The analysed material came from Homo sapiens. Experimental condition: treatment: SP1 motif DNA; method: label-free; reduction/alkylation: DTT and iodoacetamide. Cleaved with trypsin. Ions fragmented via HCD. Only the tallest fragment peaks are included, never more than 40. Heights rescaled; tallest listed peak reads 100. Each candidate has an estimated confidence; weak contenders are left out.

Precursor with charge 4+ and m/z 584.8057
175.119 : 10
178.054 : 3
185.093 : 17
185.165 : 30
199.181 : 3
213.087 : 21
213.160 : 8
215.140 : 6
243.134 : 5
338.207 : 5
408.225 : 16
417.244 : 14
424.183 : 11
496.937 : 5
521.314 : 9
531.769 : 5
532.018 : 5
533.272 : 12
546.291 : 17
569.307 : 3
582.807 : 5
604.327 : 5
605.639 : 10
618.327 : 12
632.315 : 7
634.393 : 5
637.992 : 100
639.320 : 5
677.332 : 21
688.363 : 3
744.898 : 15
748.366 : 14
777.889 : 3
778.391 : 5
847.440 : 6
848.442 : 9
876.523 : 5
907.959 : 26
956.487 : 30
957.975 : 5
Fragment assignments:
175.119	y1
185.093	int. PD-CO
185.165	a2
213.087	int. PD
213.160	b2
215.140	int. EL-CO
243.134	int. EL
417.244	y3
424.183	int. DPPN
496.937	y12^3+
531.769	y18^4+
532.018	y18^4+ isotope
546.291	y4
605.639	y15^3+
637.992	y16^3+
677.332	y5
688.363	y11^2+
744.898	y12^2+
748.366	y6
847.440	y7
907.959	y15^2+
956.487	y16^2+
Putative peptide: LVPDPPNDLRKEDVAMELER [very high, 99%]
PTMs: none; Elemental formula: C100H166N28O34S; Calculated monoisotopic mass: 2335.1842 Da; Error: +4.1 ppm; Bonds covered: 11 of 19; Source protein: Methyl-CpG-binding domain protein 4 (MBD4, O95243); Species: Homo sapiens; Order not shown by the fragments: L1-V2, P3-D4, P6-D8, R10-D13, L18-E19